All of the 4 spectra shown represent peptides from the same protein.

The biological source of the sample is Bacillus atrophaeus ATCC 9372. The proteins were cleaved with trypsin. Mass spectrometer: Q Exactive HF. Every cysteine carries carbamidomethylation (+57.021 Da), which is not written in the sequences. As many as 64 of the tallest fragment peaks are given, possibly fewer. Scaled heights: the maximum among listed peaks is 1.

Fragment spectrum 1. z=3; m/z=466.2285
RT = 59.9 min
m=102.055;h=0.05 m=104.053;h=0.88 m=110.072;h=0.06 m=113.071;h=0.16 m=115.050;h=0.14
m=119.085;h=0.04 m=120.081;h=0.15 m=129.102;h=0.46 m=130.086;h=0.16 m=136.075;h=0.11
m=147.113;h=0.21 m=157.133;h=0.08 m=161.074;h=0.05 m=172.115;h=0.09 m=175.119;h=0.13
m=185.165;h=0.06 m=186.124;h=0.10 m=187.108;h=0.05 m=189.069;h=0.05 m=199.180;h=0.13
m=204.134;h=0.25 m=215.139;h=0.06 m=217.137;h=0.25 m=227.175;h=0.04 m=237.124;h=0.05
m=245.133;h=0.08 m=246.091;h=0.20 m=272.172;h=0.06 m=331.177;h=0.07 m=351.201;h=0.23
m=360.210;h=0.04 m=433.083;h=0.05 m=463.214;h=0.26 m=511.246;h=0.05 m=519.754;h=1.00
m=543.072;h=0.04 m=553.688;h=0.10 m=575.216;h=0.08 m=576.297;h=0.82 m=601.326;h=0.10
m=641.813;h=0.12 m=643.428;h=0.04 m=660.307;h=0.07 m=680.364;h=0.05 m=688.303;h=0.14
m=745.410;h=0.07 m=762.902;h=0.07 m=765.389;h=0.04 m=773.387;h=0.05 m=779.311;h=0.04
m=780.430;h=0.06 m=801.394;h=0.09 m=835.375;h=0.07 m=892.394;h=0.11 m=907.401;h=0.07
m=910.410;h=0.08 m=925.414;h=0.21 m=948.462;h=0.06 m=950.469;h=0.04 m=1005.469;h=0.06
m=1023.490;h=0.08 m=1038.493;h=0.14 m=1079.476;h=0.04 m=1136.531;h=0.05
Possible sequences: {"GGMILCREEFGK": "confident"}
Identified fragments: 102.06 [imm E], 104.05 [imm M], 115.05 [b2], 120.08 [imm F], 129.10 [y1-H2O], 130.09 [y1-NH3], 147.11 [y1], 161.07 [int. GM-CO], 186.12 [y2-H2O], 187.11 [y2-NH3], 189.07 [int. GM], 199.18 [int. IL-CO], 204.13 [y2], 217.14 [int. MI-CO], 227.18 [int. IL], 245.13 [int. MI], 246.09 [b3], 351.20 [y3], 463.21 [y7++], 511.25 [y8-NH3++], 519.75 [y8++], 576.30 [y9++], 641.81 [y10++], 765.39 [y6], 907.40 [y7-H2O], 925.41 [y7], 1038.49 [y8]

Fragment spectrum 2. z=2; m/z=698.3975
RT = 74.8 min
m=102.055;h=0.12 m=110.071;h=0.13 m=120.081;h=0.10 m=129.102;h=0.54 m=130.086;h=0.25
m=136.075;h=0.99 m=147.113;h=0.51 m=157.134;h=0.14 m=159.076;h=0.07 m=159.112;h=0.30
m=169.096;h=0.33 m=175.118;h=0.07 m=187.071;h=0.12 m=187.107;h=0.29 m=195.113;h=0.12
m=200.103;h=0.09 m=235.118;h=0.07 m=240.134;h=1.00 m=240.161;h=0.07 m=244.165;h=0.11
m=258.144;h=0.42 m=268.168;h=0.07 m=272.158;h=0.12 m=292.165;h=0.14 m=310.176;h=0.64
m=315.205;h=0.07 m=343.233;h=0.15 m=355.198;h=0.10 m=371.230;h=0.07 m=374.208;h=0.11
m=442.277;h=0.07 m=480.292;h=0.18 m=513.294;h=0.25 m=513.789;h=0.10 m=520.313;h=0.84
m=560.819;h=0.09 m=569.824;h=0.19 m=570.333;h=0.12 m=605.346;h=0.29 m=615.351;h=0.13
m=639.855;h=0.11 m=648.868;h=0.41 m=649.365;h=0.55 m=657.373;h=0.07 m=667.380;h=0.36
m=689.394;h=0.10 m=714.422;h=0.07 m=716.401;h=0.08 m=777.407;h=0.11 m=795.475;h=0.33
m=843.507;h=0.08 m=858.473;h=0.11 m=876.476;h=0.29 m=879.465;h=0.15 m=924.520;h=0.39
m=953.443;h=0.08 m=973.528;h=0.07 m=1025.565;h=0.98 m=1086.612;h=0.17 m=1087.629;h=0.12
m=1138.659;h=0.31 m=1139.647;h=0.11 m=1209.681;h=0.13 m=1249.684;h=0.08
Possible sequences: {"VSALTEKFPLYK": "confident"}
Identified fragments: 102.06 [imm E], 120.08 [imm F], 129.10 [y1-H2O], 130.09 [y1-NH3], 136.08 [imm Y], 147.11 [y1], 159.08 [int. SA], 159.11 [a2], 169.10 [b2-H2O], 187.11 [b2], 240.13 [b3-H2O], 258.14 [b3], 272.16 [int. SAL], 292.17 [y2-H2O], 310.18 [y2], 343.23 [a4], 371.23 [b4], 374.21 [int. PLY], 513.29 [y8++], 520.31 [y4], 560.82 [y9-H2O++], 569.82 [y9++], 605.35 [y10++], 639.86 [y11-H2O++], 648.87 [y11++], 649.37 [y11++ isotope], 667.38 [y5], 689.39 [precursor-H2O++], 795.48 [y6], 858.47 [b8-H2O], 876.48 [b8], 924.52 [y7], 973.53 [b9], 1025.57 [y8], 1086.61 [b10], 1138.66 [y9], 1209.68 [y10], 1249.68 [b11]

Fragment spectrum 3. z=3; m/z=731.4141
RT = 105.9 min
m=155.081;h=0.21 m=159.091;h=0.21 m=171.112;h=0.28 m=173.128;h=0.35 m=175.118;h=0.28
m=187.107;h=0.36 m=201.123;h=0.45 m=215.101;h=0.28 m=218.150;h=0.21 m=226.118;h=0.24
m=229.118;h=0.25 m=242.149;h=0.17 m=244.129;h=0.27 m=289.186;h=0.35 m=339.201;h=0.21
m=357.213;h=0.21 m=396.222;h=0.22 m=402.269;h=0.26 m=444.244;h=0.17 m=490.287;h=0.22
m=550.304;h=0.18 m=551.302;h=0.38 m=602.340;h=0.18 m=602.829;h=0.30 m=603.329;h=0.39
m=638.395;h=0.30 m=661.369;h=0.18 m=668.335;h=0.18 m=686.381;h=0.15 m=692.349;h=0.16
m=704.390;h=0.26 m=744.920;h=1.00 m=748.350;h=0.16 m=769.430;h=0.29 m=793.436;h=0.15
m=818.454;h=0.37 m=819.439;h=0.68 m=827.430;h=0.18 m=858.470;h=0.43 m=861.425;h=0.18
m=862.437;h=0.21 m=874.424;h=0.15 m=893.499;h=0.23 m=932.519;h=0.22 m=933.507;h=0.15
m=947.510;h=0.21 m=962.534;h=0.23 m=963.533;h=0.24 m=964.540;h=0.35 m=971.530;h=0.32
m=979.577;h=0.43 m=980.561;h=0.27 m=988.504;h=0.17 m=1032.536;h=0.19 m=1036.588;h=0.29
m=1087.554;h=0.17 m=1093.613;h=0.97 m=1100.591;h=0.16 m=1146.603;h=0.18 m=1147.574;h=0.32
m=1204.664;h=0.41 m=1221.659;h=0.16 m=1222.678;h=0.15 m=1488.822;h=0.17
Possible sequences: {"IDKSIFPGIQGGPLMHVIAAK": "confident"}
Identified fragments: 155.08 [int. PG], 171.11 [int. GI], 201.12 [a2], 218.15 [y2], 229.12 [b2], 242.15 [int. IQ], 244.13 [int. DK], 289.19 [y3], 339.20 [b3-H2O], 357.21 [b3], 396.22 [int. PGIQ], 402.27 [y4], 444.24 [b4], 490.29 [y9++], 550.30 [b10++], 602.83 [y12-NH3++], 603.33 [y12-NH3++ isotope], 638.40 [y6], 686.38 [b6-H2O], 704.39 [b6], 744.92 [y15++], 769.43 [y7], 818.45 [y16++], 858.47 [b8], 962.53 [y9-NH3], 963.53 [y9-NH3 isotope], 979.58 [y9], 1036.59 [y10], 1093.61 [y11], 1204.66 [y12-NH3], 1221.66 [y12], 1488.82 [y15]

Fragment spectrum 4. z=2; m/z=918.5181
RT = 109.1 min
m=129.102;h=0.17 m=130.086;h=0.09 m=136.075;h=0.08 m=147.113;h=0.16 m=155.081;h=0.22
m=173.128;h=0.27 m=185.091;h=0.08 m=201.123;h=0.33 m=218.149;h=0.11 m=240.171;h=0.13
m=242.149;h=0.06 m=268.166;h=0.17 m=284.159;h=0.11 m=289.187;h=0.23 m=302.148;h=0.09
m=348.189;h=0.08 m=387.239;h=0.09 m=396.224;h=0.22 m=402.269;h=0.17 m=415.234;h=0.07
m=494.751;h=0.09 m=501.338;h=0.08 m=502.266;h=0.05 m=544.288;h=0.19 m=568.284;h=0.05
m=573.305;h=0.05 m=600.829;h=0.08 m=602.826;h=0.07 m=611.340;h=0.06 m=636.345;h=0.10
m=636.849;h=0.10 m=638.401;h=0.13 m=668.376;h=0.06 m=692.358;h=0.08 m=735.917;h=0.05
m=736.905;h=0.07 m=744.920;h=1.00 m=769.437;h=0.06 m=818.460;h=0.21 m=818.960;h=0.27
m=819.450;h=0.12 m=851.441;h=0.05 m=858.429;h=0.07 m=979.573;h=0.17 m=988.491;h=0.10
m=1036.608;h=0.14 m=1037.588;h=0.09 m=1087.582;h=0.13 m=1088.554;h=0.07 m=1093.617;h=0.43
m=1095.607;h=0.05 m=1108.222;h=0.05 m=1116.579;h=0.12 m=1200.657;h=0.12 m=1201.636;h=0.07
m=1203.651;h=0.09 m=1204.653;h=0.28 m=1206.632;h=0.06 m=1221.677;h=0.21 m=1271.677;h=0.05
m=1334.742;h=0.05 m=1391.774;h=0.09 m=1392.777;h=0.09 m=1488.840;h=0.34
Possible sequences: {"SIFPGIQGGPLMHVIAAK": "confident"}
Identified fragments: 129.10 [y1-H2O], 130.09 [y1-NH3], 147.11 [y1], 155.08 [int. PG], 173.13 [a2], 201.12 [b2], 218.15 [y2], 242.15 [int. IQ], 268.17 [int. PGI], 289.19 [y3], 302.15 [int. FPG], 348.19 [b3], 396.22 [int. PGIQ], 402.27 [y4], 415.23 [int. IFPG], 501.34 [y5], 502.27 [b5], 602.83 [y12-NH3++], 611.34 [y12++], 638.40 [y6], 744.92 [y15++], 769.44 [y7], 818.46 [y16++], 818.96 [y16++ isotope], 979.57 [y9], 1036.61 [y10], 1093.62 [y11], 1204.65 [y12-NH3], 1221.68 [y12], 1334.74 [y13], 1391.77 [y14], 1392.78 [y14 isotope], 1488.84 [y15]

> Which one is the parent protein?
Serine hydroxymethyltransferase (glyA, A0ABM5M243).

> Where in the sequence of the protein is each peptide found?
GGMILCREEFGK (233-244), IDKSIFPGIQGGPLMHVIAAK (246-266), SIFPGIQGGPLMHVIAAK (249-266), VSALTEKFPLYK (400-411).

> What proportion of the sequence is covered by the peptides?
They cover 45 of 415 residues (11%).